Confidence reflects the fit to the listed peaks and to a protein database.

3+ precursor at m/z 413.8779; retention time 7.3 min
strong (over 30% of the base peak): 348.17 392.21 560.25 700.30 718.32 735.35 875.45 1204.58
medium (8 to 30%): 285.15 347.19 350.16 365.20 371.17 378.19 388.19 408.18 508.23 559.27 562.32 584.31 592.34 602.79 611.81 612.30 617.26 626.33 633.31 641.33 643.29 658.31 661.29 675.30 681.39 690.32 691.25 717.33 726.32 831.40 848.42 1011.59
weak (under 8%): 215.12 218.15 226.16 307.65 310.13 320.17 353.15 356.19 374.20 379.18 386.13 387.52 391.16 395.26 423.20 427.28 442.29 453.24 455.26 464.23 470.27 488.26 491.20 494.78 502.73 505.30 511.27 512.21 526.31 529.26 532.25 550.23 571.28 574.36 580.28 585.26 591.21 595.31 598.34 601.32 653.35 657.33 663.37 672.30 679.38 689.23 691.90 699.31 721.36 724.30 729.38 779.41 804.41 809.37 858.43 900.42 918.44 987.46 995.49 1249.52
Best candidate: QVHPDTGISSKA [0.99]
Calculated mass: 1238.6255 Da; Intensity explained: 45%; Cleavages seen: 6 of 11; Measured neutral mass: 1238.612 Da
Fragment annotation:
mz,ion
218.15,y2
347.19,b3-H2O
348.17,b3-NH3
374.20,y4-H2O
392.21,y4
505.30,y5
559.27,b5-H2O
560.25,b5-NH3
562.32,y6
661.29,b6-NH3
663.37,y7
717.33,b7-H2O
718.32,b7-NH3
735.35,b7
831.40,b8-NH3
848.42,b8
858.43,y9-NH3
875.45,y9
918.44,b9-NH3
995.49,y10-NH3

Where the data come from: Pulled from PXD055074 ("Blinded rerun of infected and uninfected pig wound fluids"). Organism: Sus scrofa domesticus. Conditions of this sample: material: wound fluid from dressing; time: 24 hours post infection (day 1); extract: endogenous peptides (30 kDa filtrate). Digest: trypsin. Instrument of acquisition: timsTOF HT.